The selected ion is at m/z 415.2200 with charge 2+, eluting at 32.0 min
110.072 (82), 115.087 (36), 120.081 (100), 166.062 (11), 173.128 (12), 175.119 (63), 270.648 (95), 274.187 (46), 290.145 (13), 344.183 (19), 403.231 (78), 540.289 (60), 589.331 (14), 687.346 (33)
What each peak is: 175.119 -> y1, 403.231 -> y3, 687.346 -> y5, 344.183 -> y5^2, 290.145 -> b3, 540.289 -> b5, 270.648 -> b5^2, 115.087 -> a2, 110.072 -> imm(H), 120.081 -> imm(F)
Leading candidate: AAFHLDR
Reliability: 98%
Modifications: none | Formula: C37H56N12O10 | Monoisotopic mass: 828.4242 Da | Precursor mass error: +1.5 ppm | Matched intensity: 87% | Cleavages seen: 5 of 6

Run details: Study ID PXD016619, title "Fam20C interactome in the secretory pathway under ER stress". Sample from Homo sapiens. Sample details: strain: HepG2; material: cells; genotype: FLAG-tagged Fam20C overexpression; extract: anti-FLAG immunoprecipitation, in-gel digest. Proteolysis: trypsin. Instrument: Q Exactive (fragmentation by HCD).